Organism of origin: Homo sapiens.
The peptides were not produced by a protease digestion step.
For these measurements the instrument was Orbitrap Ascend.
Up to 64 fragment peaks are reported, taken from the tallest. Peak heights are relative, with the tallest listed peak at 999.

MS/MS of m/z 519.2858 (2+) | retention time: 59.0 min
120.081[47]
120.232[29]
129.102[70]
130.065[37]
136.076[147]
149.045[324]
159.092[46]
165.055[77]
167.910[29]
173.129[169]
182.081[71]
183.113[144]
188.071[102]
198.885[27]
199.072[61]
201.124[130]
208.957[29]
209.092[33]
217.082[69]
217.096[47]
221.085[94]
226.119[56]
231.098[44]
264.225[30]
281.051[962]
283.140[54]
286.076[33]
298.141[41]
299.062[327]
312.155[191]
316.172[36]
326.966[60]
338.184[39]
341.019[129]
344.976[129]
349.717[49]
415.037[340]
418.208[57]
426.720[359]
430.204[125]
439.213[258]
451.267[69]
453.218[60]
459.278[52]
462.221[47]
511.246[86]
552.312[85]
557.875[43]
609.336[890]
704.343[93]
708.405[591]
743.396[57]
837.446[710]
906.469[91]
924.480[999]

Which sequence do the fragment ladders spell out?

Precursor: m/z 519.2858; charge: 2+; neutral mass: 1036.557 Da.

y ions, from the C-terminus, starting at water plus a proton (19.018):
y1 182.081: +163.063 = Y
y2 338.184: +156.103 = R
y3 451.267: +113.083 = L/I
y4 552.312: +101.045 = T
y5 609.336: +57.024 = G
y6 708.405: +99.069 = V
y7 837.446: +129.041 = E
y8 924.480: +87.034 = S
Going from the last y ion to the whole peptide (MH+): 113.08 = L/I

Sequence matched: ISEVGTIRY (theoretical mass 1036.555 Da). These steps cannot tell L from I.

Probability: 99%
Identified fragments:
imm. Y 136.076
a2 173.129
y1 182.081
b2-H2O 183.113
internal-SE-H2O 199.072
b2 201.124
internal-SE 217.082
b3-H2O 312.155
y2 338.184
y3 451.267
y4 552.312
y5 609.336
y6 708.405
y7 837.446
y8-H2O 906.469
y8 924.480